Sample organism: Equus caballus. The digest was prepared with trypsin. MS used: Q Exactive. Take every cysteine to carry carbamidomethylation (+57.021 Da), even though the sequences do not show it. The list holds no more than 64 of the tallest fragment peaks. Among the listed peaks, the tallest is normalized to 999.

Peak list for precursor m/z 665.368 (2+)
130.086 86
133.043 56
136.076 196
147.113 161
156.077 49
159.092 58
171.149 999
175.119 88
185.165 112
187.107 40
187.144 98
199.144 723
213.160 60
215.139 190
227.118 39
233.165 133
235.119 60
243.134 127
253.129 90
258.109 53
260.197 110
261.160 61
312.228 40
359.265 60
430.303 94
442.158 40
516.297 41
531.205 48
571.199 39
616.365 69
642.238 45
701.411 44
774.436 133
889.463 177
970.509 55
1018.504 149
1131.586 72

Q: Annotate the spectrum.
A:
m/z 147.113: y1 +K
m/z 260.197: y2 +L
m/z 359.265: y3 +V
m/z 430.303: y4 +A
m/z 616.365: y6 +GE
m/z 774.436: y8 +GT
m/z 889.463: y9 +D
m/z 1018.504: y10 +E
m/z 1131.586: y11 +I
m/z 199.144: b2 +VV
m/z 312.228: b3 +I
m/z 130.086: y1-NH3
m/z 171.149: a2
m/z 185.165: VI-CO internal
m/z 213.160: VI internal
m/z 215.139: IE-CO internal
m/z 243.134: IE internal
m/z 258.109: GEA internal

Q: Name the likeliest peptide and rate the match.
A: VVIEDGTGEAVLK [99%]

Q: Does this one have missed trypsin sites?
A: No, none.

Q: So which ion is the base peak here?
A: At m/z 171.149 the ion is a2, which denotes the first 2 residues (VV), charge 1+, minus CO.